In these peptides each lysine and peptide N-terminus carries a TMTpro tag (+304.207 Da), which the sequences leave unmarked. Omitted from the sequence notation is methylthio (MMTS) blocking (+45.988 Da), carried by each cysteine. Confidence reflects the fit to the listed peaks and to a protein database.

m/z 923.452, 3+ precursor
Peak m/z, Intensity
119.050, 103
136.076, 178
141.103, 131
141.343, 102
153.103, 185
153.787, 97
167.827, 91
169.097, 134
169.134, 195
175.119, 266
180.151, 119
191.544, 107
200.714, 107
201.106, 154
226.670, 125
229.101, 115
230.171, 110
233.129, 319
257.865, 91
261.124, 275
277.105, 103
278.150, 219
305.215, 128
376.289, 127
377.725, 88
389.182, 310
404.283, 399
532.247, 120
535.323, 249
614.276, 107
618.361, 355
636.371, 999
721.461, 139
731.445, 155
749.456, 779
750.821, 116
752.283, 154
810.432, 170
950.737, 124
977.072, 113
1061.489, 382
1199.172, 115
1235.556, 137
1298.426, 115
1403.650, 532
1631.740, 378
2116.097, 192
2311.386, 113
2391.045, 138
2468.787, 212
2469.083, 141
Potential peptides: {"VMTIPYQPMPASSPVICAGGQDR": "99%"}
Modified residues: only the fixed ones; Theoretical neutral mass: 2767.3490 Da; Protein match: Poly(rC)-binding protein 1 (PCBP1, Q15365); Neutral mass: 2767.334 Da; Order taken from the database: P5-Q7, P8-M9, P10-A11, P14-I16, C17-A18, G19-D22
Fragment ions:
- imm Y, 136.076
- int PA-CO, 141.103
- int PA, 169.097
- y1, 175.119
- int PM-CO, 201.106
- int PM, 229.101
- int PY-CO, 233.129
- int PY, 261.124
- tag ion, 305.215
- a1, 376.289
- int PYQ, 389.182
- b1, 404.283
- y5, 532.247
- b2, 535.323
- b3-H2O, 618.361
- b3, 636.371
- a4, 721.461
- b4-H2O, 731.445
- b4, 749.456
- y7, 752.283
- y10, 1061.489
- y12, 1235.556
- y14, 1403.650
- y16, 1631.740

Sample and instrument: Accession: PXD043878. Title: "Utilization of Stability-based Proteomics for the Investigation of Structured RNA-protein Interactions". organism=Homo sapiens. Recorded for this sample: strain: LNCaP; material: nuclear lysate. Digestion was done with trypsin. Fragmentation by HCD; spectra measured on Orbitrap Exploris 480.